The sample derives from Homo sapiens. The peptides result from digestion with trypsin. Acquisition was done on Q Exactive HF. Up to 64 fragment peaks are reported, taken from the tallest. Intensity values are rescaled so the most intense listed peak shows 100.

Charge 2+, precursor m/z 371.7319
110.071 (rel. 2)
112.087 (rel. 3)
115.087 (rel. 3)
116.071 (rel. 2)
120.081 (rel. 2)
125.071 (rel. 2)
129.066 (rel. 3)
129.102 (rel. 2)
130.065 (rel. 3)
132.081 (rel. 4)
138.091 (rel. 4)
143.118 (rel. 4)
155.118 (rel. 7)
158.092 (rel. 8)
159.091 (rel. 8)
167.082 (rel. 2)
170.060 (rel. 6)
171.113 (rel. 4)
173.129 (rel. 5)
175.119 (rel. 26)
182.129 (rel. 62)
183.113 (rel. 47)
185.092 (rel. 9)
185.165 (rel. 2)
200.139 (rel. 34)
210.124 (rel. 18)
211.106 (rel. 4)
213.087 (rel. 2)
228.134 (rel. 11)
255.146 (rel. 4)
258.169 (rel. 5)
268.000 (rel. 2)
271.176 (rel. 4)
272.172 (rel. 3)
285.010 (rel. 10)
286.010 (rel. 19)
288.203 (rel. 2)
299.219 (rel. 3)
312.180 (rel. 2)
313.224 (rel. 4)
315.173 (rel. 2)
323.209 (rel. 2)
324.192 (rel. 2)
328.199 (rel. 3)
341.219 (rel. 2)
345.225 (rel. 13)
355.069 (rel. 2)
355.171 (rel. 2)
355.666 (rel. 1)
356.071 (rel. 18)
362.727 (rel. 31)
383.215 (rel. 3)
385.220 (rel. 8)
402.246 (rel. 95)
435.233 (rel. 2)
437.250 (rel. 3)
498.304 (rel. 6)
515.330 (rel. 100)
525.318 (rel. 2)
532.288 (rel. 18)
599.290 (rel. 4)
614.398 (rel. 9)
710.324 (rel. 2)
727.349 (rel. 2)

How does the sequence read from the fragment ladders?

The precursor, m/z 371.7319 with charge state 2+, has neutral mass 741.449 Da.

y series (read from the C-terminus; start 19.018, water plus a proton):
y1 175.119: +156.101 = R
y2 288.203: +113.084 = L/I
y3 345.225: +57.022 = G
y4 402.246: +57.021 = G
y5 515.330: +113.084 = L/I
y6 614.398: +99.068 = V
What is left from the last y ion to MH+: 128.06 = Q

Reading from the N-terminal end, the b series starts at a proton (1.007):
b2 228.134: +227.127 = a gap (could be A + R, or L/I + N, or Q + V, in either order)
b3 341.219: +113.085 = L/I

The peptide in the match is QVLGGLR, at 741.450 Da by calculation. The steps do not tell L from I, so the letters chosen there are not shown by the ladders.

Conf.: 0.99
Peak labels: y1 = 175.12 | y2 = 288.20 | y3 = 345.23 | y4 = 402.25 | y5 = 515.33 | y5^2 = 258.17 | y6 = 614.40 | b2 = 228.13 | b3 = 341.22 | y1-NH3 = 158.09 | y2-NH3 = 271.18 | y3-NH3 = 328.20 | y4-NH3 = 385.22 | y5-NH3 = 498.30 | b2-H2O = 210.12 | b2-NH3 = 211.11 | b3-H2O = 323.21 | b3-NH3 = 324.19 | b5-H2O = 437.25 | a2 = 200.14 | a3 = 313.22 | parent-H2O^2 = 362.73 | int(LG-CO) = 143.12 | int(LG) = 171.11 | imm R-NH3 = 112.09